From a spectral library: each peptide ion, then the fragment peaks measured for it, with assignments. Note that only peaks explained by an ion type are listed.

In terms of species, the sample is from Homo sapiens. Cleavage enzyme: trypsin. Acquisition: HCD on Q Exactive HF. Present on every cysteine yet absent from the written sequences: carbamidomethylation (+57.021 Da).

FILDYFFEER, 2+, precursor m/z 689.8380
102.055 / 3.2 imm(E)
120.081 / 100.0 imm(F)
136.076 / 39.6 imm(Y)
175.119 / 21.0 y1
201.124 / 15.1 internal LD-CO
229.119 / 13.3 internal LD
233.165 / 75.9 a2
261.160 / 23.2 b2
277.120 / 3.3 internal FE
304.162 / 6.3 y2
580.273 / 4.7 y4
727.339 / 5.1 y5
890.404 / 24.0 y6
1005.431 / 18.0 y7
1118.518 / 36.9 y8
Assignment confidence: very high, 99%